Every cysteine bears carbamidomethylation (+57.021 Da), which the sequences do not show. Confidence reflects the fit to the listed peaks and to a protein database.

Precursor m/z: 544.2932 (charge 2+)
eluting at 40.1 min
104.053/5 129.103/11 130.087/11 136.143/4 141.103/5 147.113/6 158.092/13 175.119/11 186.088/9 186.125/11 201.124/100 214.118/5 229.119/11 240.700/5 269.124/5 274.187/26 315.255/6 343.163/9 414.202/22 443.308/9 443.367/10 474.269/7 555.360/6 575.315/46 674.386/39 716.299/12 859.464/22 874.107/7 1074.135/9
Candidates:
- DINAVTAEVR (very strong)
Molecular formula: C45H78N14O17; Precursor error: +4.5 ppm; Bonds covered: 7 of 9; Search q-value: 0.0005; Order not shown by the fragments: D1-I2, A7-E8
Assigned peaks: 158.092 is y1-NH3, 175.119 is y1, 186.088 is internal NA, 201.124 is a2, 229.119 is b2, 274.187 is y2, 343.163 is b3, 414.202 is b4, 474.269 is y4, 575.315 is y5, 674.386 is y6, 859.464 is y8

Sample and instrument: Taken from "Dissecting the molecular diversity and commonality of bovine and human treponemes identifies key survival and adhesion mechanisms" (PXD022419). Peptides were produced with trypsin as the protease. Acquired on Q Exactive.